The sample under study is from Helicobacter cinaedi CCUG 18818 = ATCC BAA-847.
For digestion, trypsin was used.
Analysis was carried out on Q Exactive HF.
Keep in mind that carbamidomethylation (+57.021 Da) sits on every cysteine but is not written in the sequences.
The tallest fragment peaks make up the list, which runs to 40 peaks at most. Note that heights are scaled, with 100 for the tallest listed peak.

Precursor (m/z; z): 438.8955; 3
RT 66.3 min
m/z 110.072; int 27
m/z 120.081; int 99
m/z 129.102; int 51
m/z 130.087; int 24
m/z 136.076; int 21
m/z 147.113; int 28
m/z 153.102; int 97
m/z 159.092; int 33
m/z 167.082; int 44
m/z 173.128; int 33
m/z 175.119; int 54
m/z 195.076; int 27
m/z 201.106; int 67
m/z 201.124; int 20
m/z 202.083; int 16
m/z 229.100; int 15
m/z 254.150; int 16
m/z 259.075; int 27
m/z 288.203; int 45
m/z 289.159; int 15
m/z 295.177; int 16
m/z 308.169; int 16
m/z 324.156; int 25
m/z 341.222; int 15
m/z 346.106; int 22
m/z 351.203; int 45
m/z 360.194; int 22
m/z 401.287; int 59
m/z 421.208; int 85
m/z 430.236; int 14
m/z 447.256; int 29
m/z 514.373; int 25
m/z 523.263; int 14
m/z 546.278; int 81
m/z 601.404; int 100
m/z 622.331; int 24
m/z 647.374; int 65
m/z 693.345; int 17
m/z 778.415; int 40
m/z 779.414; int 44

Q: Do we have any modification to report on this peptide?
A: No reportable modification.

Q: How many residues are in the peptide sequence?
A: It has 11 residues.

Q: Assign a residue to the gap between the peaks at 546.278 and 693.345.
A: The residue matching the gap of 147.067 is phenylalanine (F), residue mass 147.068.

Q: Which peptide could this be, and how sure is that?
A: GLHTNVFWQGR
How sure: 99%
Other candidates: none close

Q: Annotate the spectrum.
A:
- 175.119: y1
- 546.278: y4
- 693.345: y5
- 308.169: b3
- 523.263: b5
- 622.331: b6
- 153.102: b2-H2O
- 110.072: H immonium
- 120.081: F immonium
- 159.092: W immonium